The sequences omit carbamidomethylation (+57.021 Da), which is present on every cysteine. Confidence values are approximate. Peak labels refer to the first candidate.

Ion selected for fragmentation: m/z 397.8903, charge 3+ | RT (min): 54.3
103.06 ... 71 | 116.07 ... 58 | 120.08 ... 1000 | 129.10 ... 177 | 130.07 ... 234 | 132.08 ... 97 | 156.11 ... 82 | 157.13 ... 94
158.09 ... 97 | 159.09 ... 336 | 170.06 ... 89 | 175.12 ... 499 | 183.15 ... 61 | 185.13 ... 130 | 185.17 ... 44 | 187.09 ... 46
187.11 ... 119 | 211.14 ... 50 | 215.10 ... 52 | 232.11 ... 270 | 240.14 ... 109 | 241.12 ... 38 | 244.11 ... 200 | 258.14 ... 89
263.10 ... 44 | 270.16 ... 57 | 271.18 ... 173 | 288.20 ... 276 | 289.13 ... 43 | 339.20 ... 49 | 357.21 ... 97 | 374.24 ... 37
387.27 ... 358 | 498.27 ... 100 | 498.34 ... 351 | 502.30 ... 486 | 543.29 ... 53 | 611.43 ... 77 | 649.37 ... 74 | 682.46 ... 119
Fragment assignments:
175.12	y1
288.20	y2
387.27	y3
502.30	y4
649.37	y5
258.14	b2
357.21	b3
543.29	b4
158.09	y1-NH3
271.18	y2-NH3
240.14	b2-H2O
241.12	b2-NH3
339.20	b3-H2O
187.11	internal DV-CO
215.10	internal DV
263.10	internal FD
120.08	immonium F
159.09	immonium W
Putative peptide: KEVWFDVLR
Certainty: 99%
Modified residues: none
Theoretical neutral mass: 1190.6448 Da
Precursor error: +3.6 ppm
Intensity explained: 61%
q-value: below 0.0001
Stretches of unproven order: K1-E2

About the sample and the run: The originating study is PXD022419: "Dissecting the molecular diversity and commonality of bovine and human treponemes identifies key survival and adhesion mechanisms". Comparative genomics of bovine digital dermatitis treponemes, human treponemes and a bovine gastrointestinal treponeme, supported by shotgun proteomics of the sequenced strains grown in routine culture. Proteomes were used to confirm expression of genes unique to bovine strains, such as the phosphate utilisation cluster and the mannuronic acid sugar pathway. Experimental condition: material: cell pellet. The protease used was trypsin. For these measurements the instrument was Q Exactive.